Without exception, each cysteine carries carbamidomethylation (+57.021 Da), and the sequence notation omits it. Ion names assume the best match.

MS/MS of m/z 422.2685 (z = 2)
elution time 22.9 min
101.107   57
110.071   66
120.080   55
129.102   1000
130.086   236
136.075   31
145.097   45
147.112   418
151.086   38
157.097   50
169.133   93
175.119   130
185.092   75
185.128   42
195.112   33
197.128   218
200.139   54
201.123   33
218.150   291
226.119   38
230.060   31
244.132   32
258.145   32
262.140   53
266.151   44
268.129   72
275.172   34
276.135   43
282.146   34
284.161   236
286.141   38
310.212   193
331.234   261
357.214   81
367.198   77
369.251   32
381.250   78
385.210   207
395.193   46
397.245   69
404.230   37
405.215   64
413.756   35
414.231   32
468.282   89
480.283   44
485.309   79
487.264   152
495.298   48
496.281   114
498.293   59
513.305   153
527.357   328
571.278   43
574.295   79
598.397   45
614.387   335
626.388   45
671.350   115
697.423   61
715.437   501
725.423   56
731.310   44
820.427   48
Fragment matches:
147.112 → y1 +K
218.150 → y2 +A
331.234 → y3 +I
527.357 → y5 +PV
614.387 → y6 +S
715.437 → y7 +T
414.231 → b4
513.305 → b5 +V
626.388 → b6 +I
697.423 → b7 +A
129.102 → y1-H2O
130.086 → y1-NH3
200.139 → y2-H2O
201.123 → y2-NH3
495.298 → b5-H2O
496.281 → b5-NH3
101.107 → a1
485.309 → a5
598.397 → a6
413.756 → parent-NH3 2+
157.097 → internal-SP-CO
169.133 → internal-PV-CO
185.092 → internal-SP
185.128 → internal-IA
197.128 → internal-PV
266.151 → internal-SPV-H2O
268.129 → internal-TSP-H2O
284.161 → internal-SPV
286.141 → internal-TSP
310.212 → internal-PVI
381.250 → internal-PVIA
385.210 → internal-TSPV
397.245 → internal-SPVI
Best hit: KTSPVIAK
P(correct): 99%
Mods: none; Molecular formula: C38H70N10O11; Monoisotopic mass: 842.5226 Da; Mass error: -0.1 ppm; Intensity explained: 76%; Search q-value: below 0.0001; Protein match: Uncharacterized protein (g.27484, A0A1B6EHN6)

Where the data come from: Sample conditions: organism: Cuerna striata; material: spermatostyles (pooled from several males); extract: SDS-PAGE gel slice, in-gel tryptic digest; fraction: gel slice 4. The proteins underwent trypsin digestion. MS instrument: Orbitrap Fusion Lumos.